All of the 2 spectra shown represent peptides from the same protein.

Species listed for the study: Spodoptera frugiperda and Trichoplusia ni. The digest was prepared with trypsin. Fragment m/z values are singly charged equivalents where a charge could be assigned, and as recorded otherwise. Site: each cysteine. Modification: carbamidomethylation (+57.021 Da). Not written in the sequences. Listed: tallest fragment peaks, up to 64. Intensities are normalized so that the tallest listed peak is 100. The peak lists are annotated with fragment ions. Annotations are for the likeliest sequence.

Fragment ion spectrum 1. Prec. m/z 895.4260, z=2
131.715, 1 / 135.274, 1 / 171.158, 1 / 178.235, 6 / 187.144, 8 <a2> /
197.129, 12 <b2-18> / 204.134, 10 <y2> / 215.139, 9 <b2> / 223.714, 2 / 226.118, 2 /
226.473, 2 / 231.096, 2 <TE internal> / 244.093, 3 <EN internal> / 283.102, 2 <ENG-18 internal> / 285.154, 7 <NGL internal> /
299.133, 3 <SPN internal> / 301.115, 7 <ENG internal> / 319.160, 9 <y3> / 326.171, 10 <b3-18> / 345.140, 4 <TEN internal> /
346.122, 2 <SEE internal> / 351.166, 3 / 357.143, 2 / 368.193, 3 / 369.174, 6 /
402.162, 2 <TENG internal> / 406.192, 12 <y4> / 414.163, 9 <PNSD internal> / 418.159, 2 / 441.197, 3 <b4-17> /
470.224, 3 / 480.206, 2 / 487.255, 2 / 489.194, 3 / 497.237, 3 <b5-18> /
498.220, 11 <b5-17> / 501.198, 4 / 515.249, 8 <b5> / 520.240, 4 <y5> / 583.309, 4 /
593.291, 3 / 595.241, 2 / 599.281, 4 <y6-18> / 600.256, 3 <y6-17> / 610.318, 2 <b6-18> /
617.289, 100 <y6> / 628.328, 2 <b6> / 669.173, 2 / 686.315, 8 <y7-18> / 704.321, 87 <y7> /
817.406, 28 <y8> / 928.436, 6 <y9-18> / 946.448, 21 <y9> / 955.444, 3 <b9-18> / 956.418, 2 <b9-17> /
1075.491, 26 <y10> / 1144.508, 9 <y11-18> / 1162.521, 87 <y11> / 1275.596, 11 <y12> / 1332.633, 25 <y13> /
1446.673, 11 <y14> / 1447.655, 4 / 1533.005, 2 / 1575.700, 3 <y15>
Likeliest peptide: LTENGLSEEISPNSDGK, 0.99

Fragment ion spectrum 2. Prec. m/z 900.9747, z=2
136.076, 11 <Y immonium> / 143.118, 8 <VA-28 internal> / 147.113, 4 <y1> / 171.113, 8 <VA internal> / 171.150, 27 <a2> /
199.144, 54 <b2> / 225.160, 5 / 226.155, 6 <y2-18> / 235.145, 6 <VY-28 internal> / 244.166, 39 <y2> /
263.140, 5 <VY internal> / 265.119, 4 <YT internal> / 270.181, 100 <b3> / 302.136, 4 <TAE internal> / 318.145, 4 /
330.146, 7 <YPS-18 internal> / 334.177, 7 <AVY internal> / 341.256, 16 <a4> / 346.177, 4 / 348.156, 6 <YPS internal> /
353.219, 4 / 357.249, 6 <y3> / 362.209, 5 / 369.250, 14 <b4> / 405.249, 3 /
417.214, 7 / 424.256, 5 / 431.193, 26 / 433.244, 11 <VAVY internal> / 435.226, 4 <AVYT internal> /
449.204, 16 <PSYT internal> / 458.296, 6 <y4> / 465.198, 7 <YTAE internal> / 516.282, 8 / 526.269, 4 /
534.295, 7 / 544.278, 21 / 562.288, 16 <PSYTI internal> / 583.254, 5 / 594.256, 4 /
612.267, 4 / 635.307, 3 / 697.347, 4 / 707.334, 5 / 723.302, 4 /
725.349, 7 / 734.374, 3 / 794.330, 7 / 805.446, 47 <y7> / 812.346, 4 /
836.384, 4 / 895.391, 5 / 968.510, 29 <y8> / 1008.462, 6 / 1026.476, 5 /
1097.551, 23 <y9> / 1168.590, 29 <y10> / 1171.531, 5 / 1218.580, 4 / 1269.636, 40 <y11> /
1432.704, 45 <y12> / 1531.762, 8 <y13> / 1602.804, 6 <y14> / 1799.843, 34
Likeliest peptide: VVAVYTAEYPSYTIPK, 0.99

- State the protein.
  V-type proton ATPase subunit S1 (LOC113505484, A0A7E5WTY8, Trichoplusia ni).

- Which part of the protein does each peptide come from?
  LTENGLSEEISPNSDGK (124-140), VVAVYTAEYPSYTIPK (182-197).

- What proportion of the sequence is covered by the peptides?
  33 of 399 residues; coverage 8%.